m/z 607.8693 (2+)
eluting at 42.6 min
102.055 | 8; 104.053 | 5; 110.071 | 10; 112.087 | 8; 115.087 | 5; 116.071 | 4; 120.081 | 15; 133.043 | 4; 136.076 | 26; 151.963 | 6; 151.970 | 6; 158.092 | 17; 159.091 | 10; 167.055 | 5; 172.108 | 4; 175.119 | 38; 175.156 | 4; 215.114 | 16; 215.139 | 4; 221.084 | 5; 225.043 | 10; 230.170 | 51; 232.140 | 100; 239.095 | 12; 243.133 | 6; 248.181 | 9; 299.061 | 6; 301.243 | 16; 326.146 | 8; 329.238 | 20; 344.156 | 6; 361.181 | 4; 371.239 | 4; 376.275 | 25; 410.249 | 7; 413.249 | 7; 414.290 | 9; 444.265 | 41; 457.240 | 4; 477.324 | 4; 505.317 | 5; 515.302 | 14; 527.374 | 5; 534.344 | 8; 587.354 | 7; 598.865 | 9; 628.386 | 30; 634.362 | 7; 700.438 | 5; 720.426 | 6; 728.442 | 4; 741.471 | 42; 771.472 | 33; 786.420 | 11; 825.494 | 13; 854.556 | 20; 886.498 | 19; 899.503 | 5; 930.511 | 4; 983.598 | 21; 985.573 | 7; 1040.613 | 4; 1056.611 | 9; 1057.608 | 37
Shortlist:
1. [TMT6plex]-VDALLLEGR - 99%
Formula: C51[13C]4H96N13[15N]O16 | Observed mass: 1213.724 Da
Matched peaks:
102.055 Imm-E
112.087 Imm-R-NH3
158.092 y1-NH3
175.119 y1
215.114 y2-NH3
215.139 int. LE-CO
230.170 cleaved tag
232.140 y2
243.133 int. LE
301.243 a1
329.238 b1
344.156 y3-NH3
361.181 y3
444.265 b2
457.240 y4-NH3
515.302 b3
587.354 y5
598.865 parent-H2O++
628.386 b4
700.438 y6
741.471 b5
771.472 y7
854.556 b6
886.498 y8
983.598 b7
1040.613 b8

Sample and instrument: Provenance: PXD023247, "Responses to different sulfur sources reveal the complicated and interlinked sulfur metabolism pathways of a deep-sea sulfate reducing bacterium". The sample was taken from Oceanidesulfovibrio marinus. Recorded for this sample: run type: fraction series; strain: CS1; material: cells. Protease for the digest: trypsin. MS instrument: Q Exactive Plus | fragmentation: HCD.